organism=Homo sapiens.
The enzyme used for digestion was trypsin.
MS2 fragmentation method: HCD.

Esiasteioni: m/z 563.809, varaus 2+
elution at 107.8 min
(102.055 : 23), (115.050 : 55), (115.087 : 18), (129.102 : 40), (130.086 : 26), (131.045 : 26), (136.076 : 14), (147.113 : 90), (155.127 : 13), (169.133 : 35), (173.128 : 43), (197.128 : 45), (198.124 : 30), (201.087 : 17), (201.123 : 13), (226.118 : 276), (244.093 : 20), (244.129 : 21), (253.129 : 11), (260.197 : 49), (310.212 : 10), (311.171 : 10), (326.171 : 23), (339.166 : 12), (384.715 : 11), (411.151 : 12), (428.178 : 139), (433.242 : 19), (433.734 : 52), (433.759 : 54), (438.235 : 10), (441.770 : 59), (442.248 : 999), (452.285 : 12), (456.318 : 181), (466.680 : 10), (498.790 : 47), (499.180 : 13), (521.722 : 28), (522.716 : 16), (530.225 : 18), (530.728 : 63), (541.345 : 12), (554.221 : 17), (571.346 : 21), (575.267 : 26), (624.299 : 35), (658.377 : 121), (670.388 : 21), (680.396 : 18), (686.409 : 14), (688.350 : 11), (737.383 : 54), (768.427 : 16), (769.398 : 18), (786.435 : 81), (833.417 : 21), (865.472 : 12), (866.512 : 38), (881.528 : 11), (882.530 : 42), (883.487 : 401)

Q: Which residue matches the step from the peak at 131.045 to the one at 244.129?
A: The residue matching the gap of 113.084 is leucine or isoleucine (L/I), residue mass 113.084.

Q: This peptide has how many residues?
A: Its length is 10 residues.

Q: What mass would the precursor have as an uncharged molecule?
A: Multiplying (m/z − 1.00728) by 2 gives a neutral mass of 1125.603 Da.

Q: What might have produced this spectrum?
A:
1. [Carbamyl]-SLPQSDPVLK (confidence 0.99)

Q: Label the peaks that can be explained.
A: y1 +K 147.113; y2 +L 260.197; y4 +PV 456.318; y5 +D 571.346; y6 +S 658.377; y7 +Q 786.435; y8 +P 883.487; y8^2 442.248; y9^2 +L 498.790; b1 +[Carbamyl]-S 131.045; b2 +L 244.129; y1-18 129.102; y1-17 130.086; y7-18 768.427; y7-18^2 384.715; y8-18 865.472; y8-18^2 433.242; y8-17^2 433.734; b2-18 226.118; internal PV-28 169.133; internal PV 197.128; internal PVL 310.212; internal PQSD 428.178; internal PQSDPV 624.299

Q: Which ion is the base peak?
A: Assignment for m/z 442.248: y8^2, i.e. the last 8 residues (PQSDPVLK), charge 2+.

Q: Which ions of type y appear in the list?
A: y1, y2, y4, y5, y6, y7, y8 and y9.

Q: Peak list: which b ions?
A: b1 and b2.